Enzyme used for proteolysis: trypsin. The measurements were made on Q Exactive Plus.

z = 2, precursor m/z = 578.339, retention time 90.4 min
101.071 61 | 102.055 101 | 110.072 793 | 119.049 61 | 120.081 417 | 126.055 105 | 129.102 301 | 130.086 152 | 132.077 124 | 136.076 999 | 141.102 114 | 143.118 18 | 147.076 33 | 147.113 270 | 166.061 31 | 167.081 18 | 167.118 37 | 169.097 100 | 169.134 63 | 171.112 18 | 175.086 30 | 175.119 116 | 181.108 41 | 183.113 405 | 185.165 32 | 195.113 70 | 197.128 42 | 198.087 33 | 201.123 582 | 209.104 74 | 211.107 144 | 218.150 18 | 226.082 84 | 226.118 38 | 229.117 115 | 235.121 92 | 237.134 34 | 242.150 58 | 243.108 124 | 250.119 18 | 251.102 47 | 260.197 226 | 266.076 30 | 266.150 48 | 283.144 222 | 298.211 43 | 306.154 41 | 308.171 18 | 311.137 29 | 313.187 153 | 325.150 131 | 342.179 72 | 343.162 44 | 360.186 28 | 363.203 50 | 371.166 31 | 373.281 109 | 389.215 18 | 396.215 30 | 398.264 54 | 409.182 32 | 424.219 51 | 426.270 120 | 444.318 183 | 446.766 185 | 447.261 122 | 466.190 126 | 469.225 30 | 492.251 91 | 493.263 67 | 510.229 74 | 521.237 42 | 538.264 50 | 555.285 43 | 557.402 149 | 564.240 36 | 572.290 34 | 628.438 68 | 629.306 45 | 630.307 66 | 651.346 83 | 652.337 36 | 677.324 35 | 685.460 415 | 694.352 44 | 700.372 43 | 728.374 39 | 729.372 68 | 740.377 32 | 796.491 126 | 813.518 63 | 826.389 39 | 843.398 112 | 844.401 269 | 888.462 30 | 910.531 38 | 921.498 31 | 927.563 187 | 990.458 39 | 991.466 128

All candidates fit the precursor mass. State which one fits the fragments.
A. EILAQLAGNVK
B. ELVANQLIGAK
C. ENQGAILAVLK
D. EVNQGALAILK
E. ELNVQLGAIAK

EVNQGALAILK (D). Number of matched b and y ions: 1 for A, 2 for B, 2 for C, 11 for D and 2 for E.

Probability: 99%
Marked peaks: Q immonium 101.071, a1 102.055, y1-H2O 129.102, y1-NH3 130.086, y1 147.113, a2 201.123, b2-H2O 211.107, b2 229.117, int(GAL) 242.150, y2 260.197, int(LAI) 298.211, int(GALA) 313.187, b3-H2O 325.150, int(VNQ) 342.179, b3 343.162, int(NQGA) 371.166, y3 373.281, y4 444.318, b5-H2O 510.229, y5 557.402, y6 628.438, y7 685.460, b7-H2O 694.352, y8-NH3 796.491, y8 813.518, y9-NH3 910.531, y9 927.563